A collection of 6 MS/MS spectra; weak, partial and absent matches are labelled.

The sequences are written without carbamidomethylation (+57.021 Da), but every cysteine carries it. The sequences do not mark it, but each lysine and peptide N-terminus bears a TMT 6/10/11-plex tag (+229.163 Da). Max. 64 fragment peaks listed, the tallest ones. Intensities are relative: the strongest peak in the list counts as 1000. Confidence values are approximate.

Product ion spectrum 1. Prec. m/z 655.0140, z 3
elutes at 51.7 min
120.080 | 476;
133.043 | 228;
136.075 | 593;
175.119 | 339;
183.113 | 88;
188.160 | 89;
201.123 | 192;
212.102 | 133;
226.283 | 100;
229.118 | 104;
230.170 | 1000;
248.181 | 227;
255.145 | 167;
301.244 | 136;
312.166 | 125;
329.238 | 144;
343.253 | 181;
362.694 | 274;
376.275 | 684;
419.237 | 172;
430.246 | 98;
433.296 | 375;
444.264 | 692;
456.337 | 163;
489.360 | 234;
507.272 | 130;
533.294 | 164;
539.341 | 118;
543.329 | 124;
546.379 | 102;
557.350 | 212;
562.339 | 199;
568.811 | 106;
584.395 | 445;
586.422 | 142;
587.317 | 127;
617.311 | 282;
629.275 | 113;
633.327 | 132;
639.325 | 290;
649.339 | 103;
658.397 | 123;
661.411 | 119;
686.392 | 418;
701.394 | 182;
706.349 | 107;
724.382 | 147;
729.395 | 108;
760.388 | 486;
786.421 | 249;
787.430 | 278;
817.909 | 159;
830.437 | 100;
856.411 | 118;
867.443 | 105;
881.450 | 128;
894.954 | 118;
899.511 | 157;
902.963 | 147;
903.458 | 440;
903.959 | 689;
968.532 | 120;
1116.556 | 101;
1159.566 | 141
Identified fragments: none
Candidate peptides: unknown

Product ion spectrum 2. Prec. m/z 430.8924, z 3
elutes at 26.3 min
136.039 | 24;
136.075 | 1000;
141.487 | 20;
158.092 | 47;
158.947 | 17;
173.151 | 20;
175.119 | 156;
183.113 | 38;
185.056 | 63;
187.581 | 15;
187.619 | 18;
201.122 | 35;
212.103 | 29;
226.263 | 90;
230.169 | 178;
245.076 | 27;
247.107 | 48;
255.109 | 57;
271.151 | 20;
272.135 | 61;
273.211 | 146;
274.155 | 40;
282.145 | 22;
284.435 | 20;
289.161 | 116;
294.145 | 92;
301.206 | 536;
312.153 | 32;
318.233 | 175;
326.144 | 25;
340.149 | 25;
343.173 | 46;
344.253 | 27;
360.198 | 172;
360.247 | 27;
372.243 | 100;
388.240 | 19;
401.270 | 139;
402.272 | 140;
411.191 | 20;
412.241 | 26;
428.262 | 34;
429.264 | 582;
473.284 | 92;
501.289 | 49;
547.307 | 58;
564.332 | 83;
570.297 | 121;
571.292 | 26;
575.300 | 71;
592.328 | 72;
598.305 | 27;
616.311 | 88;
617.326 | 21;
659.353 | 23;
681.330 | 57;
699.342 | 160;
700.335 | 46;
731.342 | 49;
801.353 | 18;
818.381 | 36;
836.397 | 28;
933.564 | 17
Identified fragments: 175.119 [y1+ +R], 289.161 [y2+ +N], 360.198 [y3+ +A], 473.284 [y4+ +I], 570.297 [y5+ +D(-h2o)], 699.342 [y6+ +E], 301.206 [b1+ +A], 429.264 [b2+ +Q], 592.328 [b3+ +Y], 818.381 [b5+ +ED(-h2o)], 158.092 [y1-NH3+], 271.151 [y2-H2O+], 272.135 [y2-NH3+], 343.173 [y3-NH3+], 681.330 [y6-H2O+], 412.241 [b2-NH3+], 575.300 [b3-NH3+], 801.353 [b5-NH3+], 273.211 [a1+], 401.270 [a2+], 564.332 [a3+], 282.145 [int. D(-h2o)IA], 340.149 [int. ED(-h2o)I], 136.075 [Y immonium], 230.169 [intact tag]
Candidate peptides:
* AQYED(-h2o)IANR 80%
* AQYE(-h2o)DIANR 10%
Too few site-determining ions to place the modification firmly.

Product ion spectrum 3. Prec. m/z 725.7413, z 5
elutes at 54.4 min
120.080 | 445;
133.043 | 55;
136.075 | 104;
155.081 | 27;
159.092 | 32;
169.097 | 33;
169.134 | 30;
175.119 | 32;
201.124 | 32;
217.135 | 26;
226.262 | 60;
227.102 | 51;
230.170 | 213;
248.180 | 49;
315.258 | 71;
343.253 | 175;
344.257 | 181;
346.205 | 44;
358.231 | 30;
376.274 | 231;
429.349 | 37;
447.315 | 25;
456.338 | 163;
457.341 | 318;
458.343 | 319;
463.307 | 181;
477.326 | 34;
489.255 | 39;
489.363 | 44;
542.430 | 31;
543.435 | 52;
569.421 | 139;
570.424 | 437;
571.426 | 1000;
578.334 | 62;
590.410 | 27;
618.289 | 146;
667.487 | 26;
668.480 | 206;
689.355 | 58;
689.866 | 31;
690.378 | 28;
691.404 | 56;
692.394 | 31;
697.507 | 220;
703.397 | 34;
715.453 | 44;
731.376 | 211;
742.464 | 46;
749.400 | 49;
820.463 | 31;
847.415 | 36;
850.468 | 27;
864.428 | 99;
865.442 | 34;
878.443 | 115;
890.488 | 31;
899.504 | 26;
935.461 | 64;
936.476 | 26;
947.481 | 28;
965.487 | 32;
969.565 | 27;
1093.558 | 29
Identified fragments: 376.274 [y1+ +K], 463.307 [y2+ +S], 578.334 [y3+ +D], 749.400 [y5+ +GN], 864.428 [y6+ +N(deam)], 935.461 [y7+ +A], 618.289 [b4+], 731.376 [b5+ +L], 878.443 [b6+ +F], 489.255 [int. PFIM], 120.080 [F immonium], 133.043 [C(cam) immonium], 230.170 [intact tag]
Candidate peptides:
* GSDELFSTCVTNGPFIMSSNSASAAN(deam)GNDSK 90%
Modifications: deamidation on N26; Mass error: -1.7 ppm; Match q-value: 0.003

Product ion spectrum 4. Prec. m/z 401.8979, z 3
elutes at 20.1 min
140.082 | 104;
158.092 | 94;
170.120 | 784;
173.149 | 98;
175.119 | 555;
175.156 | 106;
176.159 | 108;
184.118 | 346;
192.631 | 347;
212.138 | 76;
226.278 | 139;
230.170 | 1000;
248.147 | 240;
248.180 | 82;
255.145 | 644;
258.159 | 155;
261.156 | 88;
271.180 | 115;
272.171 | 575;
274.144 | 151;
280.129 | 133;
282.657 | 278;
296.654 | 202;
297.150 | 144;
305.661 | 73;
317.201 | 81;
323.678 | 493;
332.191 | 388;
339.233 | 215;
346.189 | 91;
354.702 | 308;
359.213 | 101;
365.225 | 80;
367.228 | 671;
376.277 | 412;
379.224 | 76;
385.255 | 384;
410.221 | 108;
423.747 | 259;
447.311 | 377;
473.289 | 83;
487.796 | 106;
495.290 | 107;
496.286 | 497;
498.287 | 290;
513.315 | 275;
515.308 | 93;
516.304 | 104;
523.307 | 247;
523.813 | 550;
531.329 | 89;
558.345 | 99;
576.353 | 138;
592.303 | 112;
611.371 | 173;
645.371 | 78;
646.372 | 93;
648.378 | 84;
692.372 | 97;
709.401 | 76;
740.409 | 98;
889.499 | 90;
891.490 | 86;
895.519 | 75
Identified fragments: 175.119 [y1+ +R], 272.171 [y2+ +P], 385.255 [y3+ +L], 513.315 [y4+ +Q], 709.401 [y6+ +N(-nh3)V], 367.228 [b1+ +H], 184.118 [b1++], 495.290 [b2+ +Q], 248.147 [b2++], 592.303 [b3+ +N(-nh3)], 296.654 [b3++], 346.189 [b4++ +V], 410.221 [b5++ +Q], 158.092 [y1-NH3+], 255.145 [y2-NH3+], 496.286 [y4-NH3+], 692.372 [y6-NH3+], 339.233 [a1+], 230.170 [intact tag]
Candidate peptides:
* HQN(-nh3)VQLPR 75%
* none of these 25%

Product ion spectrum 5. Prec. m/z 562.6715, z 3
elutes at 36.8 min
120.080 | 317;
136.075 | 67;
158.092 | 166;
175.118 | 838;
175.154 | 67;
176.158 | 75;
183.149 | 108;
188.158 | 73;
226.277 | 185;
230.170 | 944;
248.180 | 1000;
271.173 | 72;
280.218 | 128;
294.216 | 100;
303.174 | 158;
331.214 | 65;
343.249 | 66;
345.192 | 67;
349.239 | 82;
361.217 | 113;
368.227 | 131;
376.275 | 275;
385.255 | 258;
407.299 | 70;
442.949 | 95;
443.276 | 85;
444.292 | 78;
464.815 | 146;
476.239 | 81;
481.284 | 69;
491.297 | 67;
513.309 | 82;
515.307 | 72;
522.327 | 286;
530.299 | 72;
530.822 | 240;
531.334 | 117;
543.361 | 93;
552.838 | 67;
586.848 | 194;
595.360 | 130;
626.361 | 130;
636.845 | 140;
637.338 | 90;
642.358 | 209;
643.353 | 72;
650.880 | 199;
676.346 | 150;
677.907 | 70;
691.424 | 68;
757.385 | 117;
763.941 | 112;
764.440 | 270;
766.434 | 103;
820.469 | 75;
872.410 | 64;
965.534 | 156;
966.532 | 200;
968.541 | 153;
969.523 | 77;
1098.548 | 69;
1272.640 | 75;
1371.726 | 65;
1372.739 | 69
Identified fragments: 175.118 [y1+ +R], 385.255 [y3+ +PL], 513.309 [y4+ +Q], 642.358 [y5+ +E], 757.385 [y6+ +D], 872.410 [y7+ +D], 294.216 [b1++ +K], 407.299 [b3++ +LL], 464.815 [b4++ +D], 522.327 [b5++ +D], 586.848 [b6++ +E], 650.880 [b7++ +Q], 158.092 [y1-NH3+], 271.173 [y2-NH3+], 368.227 [y3-NH3+], 230.170 [intact tag]
Candidate peptides:
* KLLDDEQPLR isolated at M+1 99%
Modifications: only the fixed ones; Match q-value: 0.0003

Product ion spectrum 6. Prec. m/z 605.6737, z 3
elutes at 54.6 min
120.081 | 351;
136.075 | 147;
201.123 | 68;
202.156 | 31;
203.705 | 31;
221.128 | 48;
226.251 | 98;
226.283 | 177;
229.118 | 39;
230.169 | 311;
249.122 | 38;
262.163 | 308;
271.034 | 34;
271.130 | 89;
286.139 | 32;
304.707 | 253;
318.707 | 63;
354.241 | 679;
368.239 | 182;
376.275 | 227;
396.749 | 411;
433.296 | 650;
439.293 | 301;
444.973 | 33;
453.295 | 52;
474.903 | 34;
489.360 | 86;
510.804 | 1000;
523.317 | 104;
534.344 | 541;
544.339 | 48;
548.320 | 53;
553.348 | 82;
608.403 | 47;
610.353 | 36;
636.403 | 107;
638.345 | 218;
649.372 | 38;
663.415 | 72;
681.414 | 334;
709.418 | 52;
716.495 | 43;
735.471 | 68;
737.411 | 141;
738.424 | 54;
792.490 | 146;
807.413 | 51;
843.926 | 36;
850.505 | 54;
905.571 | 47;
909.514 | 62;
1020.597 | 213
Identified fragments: 376.275 [y1+ +K], 489.360 [y2+ +L], 636.403 [y3+ +M(ox)], 318.707 [y3++], 735.471 [y4+ +V], 368.239 [y4++], 850.505 [y5+ +D], 1020.597 [y7+ +IG], 510.804 [y7++], 136.075 [Y immonium]
Candidate peptides:
* DYQRIGDVM(ox)LK isolated at M+3 40%
* FFNVLTTNTDGK 25%
* DYQ(deam)RIGDVM(ox)LK isolated at M+2 5%
* none of these 30%

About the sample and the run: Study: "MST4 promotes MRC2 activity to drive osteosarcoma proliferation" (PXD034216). The sample comes from Homo sapiens. Conditions of this sample: strain: SaOS-2; material: osteosarcoma cells; tmt mix: MST4 overexpression and empty vector control, three replicates each. For digestion, trypsin was used. For these measurements the instrument was Orbitrap Fusion and fragmentation was done by HCD.